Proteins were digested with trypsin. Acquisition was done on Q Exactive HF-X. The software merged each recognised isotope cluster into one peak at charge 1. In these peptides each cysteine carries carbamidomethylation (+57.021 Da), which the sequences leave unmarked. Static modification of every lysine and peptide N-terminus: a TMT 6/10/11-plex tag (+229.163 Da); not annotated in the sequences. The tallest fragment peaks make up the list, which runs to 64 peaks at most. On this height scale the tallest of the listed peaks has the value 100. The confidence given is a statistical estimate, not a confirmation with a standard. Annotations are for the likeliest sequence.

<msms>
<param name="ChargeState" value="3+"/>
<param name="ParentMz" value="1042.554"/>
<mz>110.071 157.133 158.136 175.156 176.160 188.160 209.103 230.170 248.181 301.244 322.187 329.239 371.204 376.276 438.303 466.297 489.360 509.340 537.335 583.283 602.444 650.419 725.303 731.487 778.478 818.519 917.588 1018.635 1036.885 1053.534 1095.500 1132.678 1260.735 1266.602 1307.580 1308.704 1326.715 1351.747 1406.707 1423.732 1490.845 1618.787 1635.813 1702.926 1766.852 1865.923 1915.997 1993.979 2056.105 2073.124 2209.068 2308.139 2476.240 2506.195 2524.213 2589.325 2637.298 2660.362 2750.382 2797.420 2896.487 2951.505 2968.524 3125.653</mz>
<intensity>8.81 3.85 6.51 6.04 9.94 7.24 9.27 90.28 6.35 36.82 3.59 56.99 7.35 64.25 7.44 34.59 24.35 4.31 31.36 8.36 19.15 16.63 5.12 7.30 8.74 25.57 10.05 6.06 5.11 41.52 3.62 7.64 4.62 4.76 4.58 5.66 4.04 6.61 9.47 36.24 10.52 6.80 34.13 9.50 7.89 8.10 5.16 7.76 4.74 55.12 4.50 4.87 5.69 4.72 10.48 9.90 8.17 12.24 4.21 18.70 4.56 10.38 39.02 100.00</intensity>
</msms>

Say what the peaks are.
precursor: 3125.653
whole tag: 230.170
y1: 376.276
b1: 329.239
y16: 2073.124
b7: 1053.534
a1: 301.244
b10: 1423.732
b2: 466.297
b12: 1635.813
b3: 537.335
y5: 818.519
y2: 489.360
y3: 602.444
y22: 2797.420
b4: 650.419
y21: 2660.362
y11: 1490.845
b20: 2524.213
y6: 917.588
y20: 2589.325
y13: 1702.926
b10-NH3: 1406.707
int(HA): 209.103
imm. H: 110.071
b5: 778.478
b21: 2637.298
b14: 1865.923
b13: 1766.852
b15: 1993.979
y8: 1132.678
a2: 438.303
int(DVR): 371.204
y4: 731.487
b12-NH3: 1618.787
y7: 1018.635
y19: 2476.240
b9: 1308.704
precursor-NH3^3: 1036.885
b18: 2308.139
y16-NH3: 2056.105
b20-H2O: 2506.195
y9: 1260.735
b17: 2209.068
a3: 509.340
b22: 2750.382
int(HAI): 322.187

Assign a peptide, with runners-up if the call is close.
#1 VHAIQCDVRDPDMVQNTVSELIK	0.99

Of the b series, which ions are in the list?
b1, b2, b3, b4, b5, b7, b9, b10, b12, b13, b14, b15, b17, b18, b20, b21 and b22.

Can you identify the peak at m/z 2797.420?
At m/z 2797.420 the ion is y22, which denotes the last 22 residues (HAIQCDVRDPDMVQNTVSELIK), charge 1+.

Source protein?
2,4-dienoyl-CoA reductase [(3E)-enoyl-CoA-producing], mitochondrial (DECR1, Q16698), residues 111 to 133.

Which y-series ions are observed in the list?
y1, y2, y3, y4, y5, y6, y7, y8, y9, y11, y13, y16, y19, y20, y21 and y22.